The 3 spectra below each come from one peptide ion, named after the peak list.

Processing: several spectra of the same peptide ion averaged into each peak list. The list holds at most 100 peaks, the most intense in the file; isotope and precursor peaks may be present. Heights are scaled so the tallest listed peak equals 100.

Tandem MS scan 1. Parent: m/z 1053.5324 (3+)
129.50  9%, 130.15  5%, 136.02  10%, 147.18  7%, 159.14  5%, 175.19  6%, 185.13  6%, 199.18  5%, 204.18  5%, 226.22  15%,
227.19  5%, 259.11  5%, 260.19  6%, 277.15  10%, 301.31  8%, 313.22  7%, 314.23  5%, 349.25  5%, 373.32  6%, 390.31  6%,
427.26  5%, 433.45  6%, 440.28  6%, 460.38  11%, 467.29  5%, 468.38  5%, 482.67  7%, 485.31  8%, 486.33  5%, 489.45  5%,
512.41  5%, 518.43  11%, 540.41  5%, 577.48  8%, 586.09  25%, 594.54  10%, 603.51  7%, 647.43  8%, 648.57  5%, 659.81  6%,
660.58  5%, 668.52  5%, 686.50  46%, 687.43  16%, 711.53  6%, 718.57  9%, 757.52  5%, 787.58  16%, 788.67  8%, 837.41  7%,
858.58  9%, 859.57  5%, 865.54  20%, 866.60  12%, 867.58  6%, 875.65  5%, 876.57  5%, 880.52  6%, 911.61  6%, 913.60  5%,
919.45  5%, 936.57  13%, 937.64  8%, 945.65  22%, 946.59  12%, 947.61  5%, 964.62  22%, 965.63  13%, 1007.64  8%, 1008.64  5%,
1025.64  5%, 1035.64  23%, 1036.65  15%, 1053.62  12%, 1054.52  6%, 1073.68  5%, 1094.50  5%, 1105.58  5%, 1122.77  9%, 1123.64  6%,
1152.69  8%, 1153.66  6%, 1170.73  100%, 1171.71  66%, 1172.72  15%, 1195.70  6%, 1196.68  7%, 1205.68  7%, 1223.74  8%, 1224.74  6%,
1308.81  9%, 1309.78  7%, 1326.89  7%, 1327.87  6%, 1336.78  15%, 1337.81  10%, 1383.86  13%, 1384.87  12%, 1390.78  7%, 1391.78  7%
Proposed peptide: RFGQSAAFVASTLM(+15.99)EYGGVPQSATPESLLK (prob. 99%)
Cleavages seen: 19 of 29
Order not fixed by the main ion series: R1-Q4, S5-A6, M14-Y16, G17-V19, P25-E26
Explained peaks: 130.15: y1-NH3 | 147.18: y1 | 373.32: y3 | 460.38: y4 | 489.45: b4 | 518.43: b10++ | 586.09: y11++ | 647.43: b6 | 668.52: y6-H2O | 686.50: y6 | 687.43: y6 isotope | 718.57: b7 | 787.58: y7 | 788.67: y7 isotope | 858.58: y8 | 859.57: y8 isotope | 865.54: b8 | 866.60: b8 isotope | 936.57: a9 or b18-H2O++ | 945.65: y9 | 964.62: b9 | 965.63: b9 isotope | 1007.64: a10 | 1035.64: b10 | 1036.65: b10 isotope | 1073.68: y10 | 1122.77: b11 | 1123.64: b11 isotope | 1152.69: y11-H2O | 1153.66: y11-H2O isotope | 1170.73: y11 | 1171.71: y11 isotope | 1205.68: b12-H2O | 1223.74: b12 | 1224.74: b12 isotope | 1308.81: y13-H2O or a13 | 1336.78: b13 | 1337.81: b13 isotope | 1383.86: y14 | 1384.87: y14 isotope

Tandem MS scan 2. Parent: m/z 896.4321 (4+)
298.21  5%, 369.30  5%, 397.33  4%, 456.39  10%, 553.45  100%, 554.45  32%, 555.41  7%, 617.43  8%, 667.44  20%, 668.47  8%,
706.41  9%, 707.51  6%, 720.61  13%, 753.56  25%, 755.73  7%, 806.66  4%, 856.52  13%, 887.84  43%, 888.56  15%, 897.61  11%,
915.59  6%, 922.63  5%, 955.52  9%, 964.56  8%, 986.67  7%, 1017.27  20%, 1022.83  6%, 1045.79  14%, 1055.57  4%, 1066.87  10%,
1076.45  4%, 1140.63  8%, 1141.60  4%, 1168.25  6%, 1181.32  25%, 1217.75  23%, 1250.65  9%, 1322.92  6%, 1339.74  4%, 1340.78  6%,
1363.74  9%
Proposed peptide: RHNSATPAEQEAM(+15.99)ASAC(+57.02)GFGGVDALVDATVPPAIR (prob. 90%)
Cleavages seen: 10 of 34
Order not fixed by the main ion series: R1-T6, P7-E9, Q10-M13, A14-F19, G21-D23, A24-V26, D27-A28, T29-V30, P32-R35
Explained peaks: 456.39: y4 | 553.45: y5 | 554.45: y5 isotope | 667.44: b6 | 668.47: b6 isotope | 720.61: b13++ | 753.56: y7 | 806.66: y8-H2O | 922.63: y9-NH3 | 964.56: b9 | 1017.27: b19++ | 1045.79: b20++ | 1181.32: b23++ | 1322.92: b26++

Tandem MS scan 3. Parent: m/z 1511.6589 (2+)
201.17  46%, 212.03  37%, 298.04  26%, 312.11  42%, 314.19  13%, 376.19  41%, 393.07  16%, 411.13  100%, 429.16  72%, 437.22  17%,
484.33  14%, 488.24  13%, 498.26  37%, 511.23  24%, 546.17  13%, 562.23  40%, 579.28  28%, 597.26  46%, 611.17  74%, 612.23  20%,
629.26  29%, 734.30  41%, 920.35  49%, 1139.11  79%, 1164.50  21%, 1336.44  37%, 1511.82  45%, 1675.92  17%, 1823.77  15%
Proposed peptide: VEVTVSMPNLEGGPEFGDEDGEGDGESAAK (prob. 90%)
Cleavages seen: 9 of 29
Order not fixed by the main ion series: V1-T4, V5-M7, P8-E11, G12-F16, G17-D18, E19-D20, G21-E22, G23-D24, G25-E26, S27-K30
Explained peaks: 201.17: a2 | 376.19: y4 | 411.13: b4-H2O | 429.16: b4 | 488.24: y5-NH3 | 511.23: b5-NH3 | 562.23: y6 | 597.26: b6-H2O | 734.30: y8 | 920.35: y10 | 1139.11: y23++ | 1164.50: y12 | 1336.44: y14 | 1823.77: y19

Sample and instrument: The analysed material came from Zea mays. The peptide ions were fragmented by HCD. Fragments were measured at unit resolution, so match them within 0.5 m/z.